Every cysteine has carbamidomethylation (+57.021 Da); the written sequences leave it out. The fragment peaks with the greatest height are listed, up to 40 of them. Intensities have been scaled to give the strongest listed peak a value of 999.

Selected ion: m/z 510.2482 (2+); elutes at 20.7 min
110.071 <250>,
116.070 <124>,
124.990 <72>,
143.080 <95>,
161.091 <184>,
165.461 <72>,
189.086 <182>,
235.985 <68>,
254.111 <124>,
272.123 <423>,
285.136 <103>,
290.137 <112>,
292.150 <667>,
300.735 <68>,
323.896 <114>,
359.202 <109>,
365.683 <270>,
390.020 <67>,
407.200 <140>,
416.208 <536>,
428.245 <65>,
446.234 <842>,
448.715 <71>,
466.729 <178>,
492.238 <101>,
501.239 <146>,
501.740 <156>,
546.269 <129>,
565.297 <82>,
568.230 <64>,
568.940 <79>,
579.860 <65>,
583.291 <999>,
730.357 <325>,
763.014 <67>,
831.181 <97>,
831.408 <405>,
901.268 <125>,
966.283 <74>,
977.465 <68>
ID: STTFHSSPR 99%
PTMs: none
Chemical formula: C43H66N14O15
Precursor mass error: -1.3 ppm
Share of listed intensity explained: 76%
Protein: Mucin-12 (MUC12, Q9UKN1)
Organism: Homo sapiens
Neutral mass: 1018.482 Da
Labelled peaks: 110.071 immonium H; 161.091 a2; 189.086 b2; 272.123 b3-H2O; 285.136 int FH; 290.137 b3; 292.150 y5++; 359.202 y3; 365.683 y6++; 407.200 y7-H2O++; 416.208 y7++; 446.234 y4; 466.729 y8++; 501.239 precursor-H2O++; 501.740 precursor-H2O++ M+1; 583.291 y5; 730.357 y6; 831.408 y7

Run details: Source organism: Homo sapiens. Protein digestion was performed with trypsin. Note that fragmentation was by HCD.